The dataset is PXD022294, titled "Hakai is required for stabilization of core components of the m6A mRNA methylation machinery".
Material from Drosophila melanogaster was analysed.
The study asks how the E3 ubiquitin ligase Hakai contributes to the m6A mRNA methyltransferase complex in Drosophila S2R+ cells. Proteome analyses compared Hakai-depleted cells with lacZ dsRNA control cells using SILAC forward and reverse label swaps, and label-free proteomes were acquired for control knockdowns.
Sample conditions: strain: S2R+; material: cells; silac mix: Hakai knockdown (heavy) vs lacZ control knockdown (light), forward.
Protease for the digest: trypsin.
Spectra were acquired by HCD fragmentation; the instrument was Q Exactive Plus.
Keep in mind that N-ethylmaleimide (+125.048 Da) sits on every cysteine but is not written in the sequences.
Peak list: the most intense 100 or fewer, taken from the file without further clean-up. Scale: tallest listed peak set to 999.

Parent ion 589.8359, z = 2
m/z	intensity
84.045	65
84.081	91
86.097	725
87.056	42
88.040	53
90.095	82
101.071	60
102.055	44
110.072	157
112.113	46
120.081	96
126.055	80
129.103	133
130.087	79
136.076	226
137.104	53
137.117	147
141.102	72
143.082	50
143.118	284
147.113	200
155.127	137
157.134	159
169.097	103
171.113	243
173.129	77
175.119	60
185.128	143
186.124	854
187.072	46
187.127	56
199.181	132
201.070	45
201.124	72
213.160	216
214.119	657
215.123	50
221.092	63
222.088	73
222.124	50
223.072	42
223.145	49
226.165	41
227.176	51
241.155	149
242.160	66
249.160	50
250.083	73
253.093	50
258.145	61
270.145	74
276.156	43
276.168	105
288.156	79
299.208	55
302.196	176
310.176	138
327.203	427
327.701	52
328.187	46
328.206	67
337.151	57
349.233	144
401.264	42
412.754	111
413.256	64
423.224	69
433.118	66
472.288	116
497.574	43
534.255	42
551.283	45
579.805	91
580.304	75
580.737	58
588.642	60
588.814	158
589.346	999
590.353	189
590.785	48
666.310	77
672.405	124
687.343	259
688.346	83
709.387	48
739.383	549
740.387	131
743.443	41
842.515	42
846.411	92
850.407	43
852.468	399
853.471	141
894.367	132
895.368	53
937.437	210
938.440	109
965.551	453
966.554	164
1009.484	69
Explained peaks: immonium E-18 = 84.045, immonium L/I = 86.097, a1 = 87.056, immonium E = 102.055, y1-18 = 137.117, y1 = 155.127, a2 = 186.124, a2+i = 187.127, b2 = 214.119, b2+i = 215.123, y2 = 226.165, a3 = 299.208, b3-17 = 310.176, b3 = 327.203, b3+i = 328.206, y7 = 739.383, y7+i = 740.387, y8 = 852.468, y8+i = 853.471, y9 = 965.551, y9+i = 966.554
ID: NVLIGENNVAK[+8.0142] (0.99)
Modifications: a heavy SILAC label on K11
Precursor mass error: +2.2 ppm
Protein match: Tyrosine-protein kinase Src64B (Src64B, P00528)
Residues: 409-419
Organism: Drosophila melanogaster
Neutral mass: 1177.657 Da